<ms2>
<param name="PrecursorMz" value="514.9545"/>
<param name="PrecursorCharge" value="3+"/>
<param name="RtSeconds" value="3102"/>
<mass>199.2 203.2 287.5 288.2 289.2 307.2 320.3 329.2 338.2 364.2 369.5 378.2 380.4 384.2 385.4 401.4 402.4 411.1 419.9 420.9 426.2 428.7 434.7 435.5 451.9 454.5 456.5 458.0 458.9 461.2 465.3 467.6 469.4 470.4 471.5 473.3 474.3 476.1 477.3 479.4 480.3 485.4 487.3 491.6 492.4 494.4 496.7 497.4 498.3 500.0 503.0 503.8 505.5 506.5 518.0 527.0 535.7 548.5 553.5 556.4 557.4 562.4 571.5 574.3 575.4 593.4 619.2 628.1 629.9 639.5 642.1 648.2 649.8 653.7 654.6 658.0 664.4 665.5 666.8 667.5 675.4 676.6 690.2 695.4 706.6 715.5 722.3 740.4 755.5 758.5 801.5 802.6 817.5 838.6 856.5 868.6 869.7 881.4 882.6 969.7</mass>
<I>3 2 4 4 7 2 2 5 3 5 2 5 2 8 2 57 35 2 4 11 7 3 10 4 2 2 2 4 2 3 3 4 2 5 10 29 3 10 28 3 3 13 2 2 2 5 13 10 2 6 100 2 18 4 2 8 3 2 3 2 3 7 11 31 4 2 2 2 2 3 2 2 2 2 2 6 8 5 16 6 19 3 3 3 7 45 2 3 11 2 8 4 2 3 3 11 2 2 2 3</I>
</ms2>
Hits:
- IPTK[Carbamidomethyl]EEITTAINR, moderate
Explained peaks: 715.5 -> y12++ | 402.4 -> y3+ | 574.3 -> y5+ | 473.3 -> y4+ | 675.4 -> y6+ | 666.8 -> y11++ | 485.4 -> b8++ | 868.6 -> b7+ | 571.5 -> b10++ | 755.5 -> b6+ | 497.4 -> b4+ | 434.7 -> b7++ | 384.2 -> y3-H2O+ | 527.0 -> b9-H2O++ | 289.2 -> y2+ | 575.4 -> y5+ isotope | 676.6 -> y6+ isotope | 969.7 -> b8+ | 480.3 -> b4-NH3+ | 474.3 -> y4+ isotope | 479.4 -> b4-H2O+ | 498.3 -> b4+ isotope | 385.4 -> y3-H2O+ isotope | 869.7 -> b7+ isotope

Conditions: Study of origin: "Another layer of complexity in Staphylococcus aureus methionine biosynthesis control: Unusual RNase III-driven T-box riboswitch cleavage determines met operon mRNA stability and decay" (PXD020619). The sample derives from Staphylococcus aureus subsp. aureus str. Newman. The sample: strain: Newman; material: cells; medium: chemically defined medium without methionine; treatment: methionine addition after methionine deprivation; dose: 10 mM methionine; time: 60 min after methionine addition; method: Orbitrap Elite, label-free. Digestion: trypsin. Fragmentation was carried out by CID. Expect fragment mass errors of up to 0.5 m/z.